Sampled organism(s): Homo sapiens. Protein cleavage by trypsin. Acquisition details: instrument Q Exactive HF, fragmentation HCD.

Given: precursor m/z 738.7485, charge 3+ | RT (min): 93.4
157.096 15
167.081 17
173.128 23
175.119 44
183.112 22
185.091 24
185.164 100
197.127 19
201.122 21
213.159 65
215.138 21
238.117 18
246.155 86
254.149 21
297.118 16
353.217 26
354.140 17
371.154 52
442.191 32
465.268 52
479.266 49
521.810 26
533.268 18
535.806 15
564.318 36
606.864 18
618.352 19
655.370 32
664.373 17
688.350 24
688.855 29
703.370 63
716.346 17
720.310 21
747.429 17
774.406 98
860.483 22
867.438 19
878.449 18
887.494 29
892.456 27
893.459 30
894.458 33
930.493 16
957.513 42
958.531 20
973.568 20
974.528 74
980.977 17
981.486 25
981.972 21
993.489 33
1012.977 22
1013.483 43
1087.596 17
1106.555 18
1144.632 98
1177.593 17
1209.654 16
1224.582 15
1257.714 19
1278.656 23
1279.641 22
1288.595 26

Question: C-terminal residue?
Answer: Arginine (R)

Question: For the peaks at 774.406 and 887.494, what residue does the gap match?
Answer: The gap amounts to 113.088; the matching residue is leucine or isoleucine (L/I) at residue mass 113.084.

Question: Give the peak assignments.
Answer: 175.119 is y_1 | 246.155 is y_2 | 533.268 is y_5 | 703.370 is y_7 | 774.406 is y_8 | 887.494 is y_9 | 974.528 is y_10 | 1087.596 is y_11 | 1144.632 is y_12 | 1257.714 is y_13 | 930.493 is y_18 2+ | 957.513 is b_8 | 479.266 is b_8 2+ | 535.806 is b_9 2+ | 564.318 is b_10 2+ | 664.373 is b_12 2+ | 655.370 is b_12-H2O 2+ | 747.429 is b_14-H2O 2+

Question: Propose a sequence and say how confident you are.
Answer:
1) KILHVDNHIGISIAGLTADAR: near certain, 99%

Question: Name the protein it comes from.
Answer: Proteasome subunit alpha type-1 (PSMA1, P25786), residues 62 to 82.

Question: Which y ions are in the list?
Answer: y1, y2, y5, y7, y8, y9, y10, y11, y12, y13 and y18.

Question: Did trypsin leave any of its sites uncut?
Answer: 1 in total, after K1.